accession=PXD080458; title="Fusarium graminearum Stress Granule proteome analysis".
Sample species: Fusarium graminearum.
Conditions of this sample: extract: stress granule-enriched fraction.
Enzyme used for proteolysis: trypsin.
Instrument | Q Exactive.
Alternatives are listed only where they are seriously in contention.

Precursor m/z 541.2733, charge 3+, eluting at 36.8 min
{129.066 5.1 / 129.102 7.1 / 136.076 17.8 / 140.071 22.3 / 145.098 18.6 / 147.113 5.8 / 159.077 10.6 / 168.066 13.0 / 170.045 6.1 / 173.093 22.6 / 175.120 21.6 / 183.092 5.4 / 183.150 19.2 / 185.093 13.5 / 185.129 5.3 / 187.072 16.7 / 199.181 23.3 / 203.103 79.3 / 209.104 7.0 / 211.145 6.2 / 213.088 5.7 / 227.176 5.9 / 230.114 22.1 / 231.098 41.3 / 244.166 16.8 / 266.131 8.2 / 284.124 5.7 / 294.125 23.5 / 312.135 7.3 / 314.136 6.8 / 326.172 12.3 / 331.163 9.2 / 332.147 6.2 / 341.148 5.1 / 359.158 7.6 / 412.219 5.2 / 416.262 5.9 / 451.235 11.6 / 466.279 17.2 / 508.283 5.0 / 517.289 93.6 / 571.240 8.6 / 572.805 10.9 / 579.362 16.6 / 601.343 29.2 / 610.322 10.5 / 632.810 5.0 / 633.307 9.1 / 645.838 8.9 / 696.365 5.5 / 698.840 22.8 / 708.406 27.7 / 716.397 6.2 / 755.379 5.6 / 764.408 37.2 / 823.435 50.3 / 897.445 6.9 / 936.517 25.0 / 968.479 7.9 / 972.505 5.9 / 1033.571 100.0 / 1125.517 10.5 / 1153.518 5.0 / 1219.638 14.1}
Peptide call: TETAGEPLDELYKR [near certain]
Formula: C70H112N18O26 | Calculated monoisotopic mass: 1620.7995 Da | Explained intensity: 67% | Bonds covered: 10 of 13 | Protein's organism: Gibberella zeae | Neutral mass: 1620.798 Da | Order taken from the database: T1-E2, G5-E6, Y12-K13
Annotation: 129.066 = internal AG; 136.076 = imm(Y); 145.098 = internal TA-CO; 159.077 = internal GE-CO; 173.093 = internal TA; 175.120 = y1; 183.150 = internal PL-CO; 187.072 = internal GE; 203.103 = a2; 211.145 = internal PL; 213.088 = b2-H2O; 230.114 = internal TAG; 231.098 = b2; 284.124 = internal GEP; 314.136 = b3-H2O; 326.172 = internal PLD; 332.147 = b3; 359.158 = internal ETAG; 412.219 = y6²⁺; 466.279 = y3; 508.283 = y8-H2O²⁺; 517.289 = y8²⁺; 571.240 = b6-H2O; 572.805 = y9-H2O²⁺; 579.362 = y4; 610.322 = y10²⁺; 645.838 = y11²⁺; 696.365 = y12²⁺; 708.406 = y5; 823.435 = y6; 936.517 = y7; 1033.571 = y8; 1219.638 = y10